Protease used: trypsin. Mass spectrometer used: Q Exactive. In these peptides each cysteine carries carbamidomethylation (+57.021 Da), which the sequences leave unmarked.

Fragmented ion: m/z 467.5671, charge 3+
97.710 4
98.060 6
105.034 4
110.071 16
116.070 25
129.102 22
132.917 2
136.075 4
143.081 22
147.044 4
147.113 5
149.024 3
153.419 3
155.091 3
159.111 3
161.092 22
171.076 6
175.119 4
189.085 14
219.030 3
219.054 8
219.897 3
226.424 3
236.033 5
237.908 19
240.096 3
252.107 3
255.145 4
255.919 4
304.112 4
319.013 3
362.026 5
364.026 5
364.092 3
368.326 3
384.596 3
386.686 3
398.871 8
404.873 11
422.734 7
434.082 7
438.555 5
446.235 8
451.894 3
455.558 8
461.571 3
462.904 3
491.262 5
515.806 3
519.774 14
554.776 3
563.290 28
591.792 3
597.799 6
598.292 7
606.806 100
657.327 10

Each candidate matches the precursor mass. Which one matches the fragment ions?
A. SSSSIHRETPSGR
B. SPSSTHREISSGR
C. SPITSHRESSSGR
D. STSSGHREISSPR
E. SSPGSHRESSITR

Answer: D (STSSGHREISSPR). Counting the matched b and y ions gives 2 for A, 2 for B, 2 for C, 9 for D and 2 for E.

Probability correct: 0.99
Annotated peaks: 606.81 is y11²⁺ | 563.29 is y10²⁺ | 161.09 is a2 | 110.07 is H immonium | 519.77 is y9²⁺ | 189.09 is b2 | 404.87 is y11³⁺ | 657.33 is y12²⁺ | 446.24 is y4 | 422.73 is y7²⁺ | 598.29 is y11-NH3²⁺ | 171.08 is b2-H2O | 597.80 is y11-H2O²⁺ | 491.26 is y8²⁺ | 438.56 is y12³⁺ | 175.12 is y1 | 255.15 is y2-NH3 | 554.78 is y10-NH3²⁺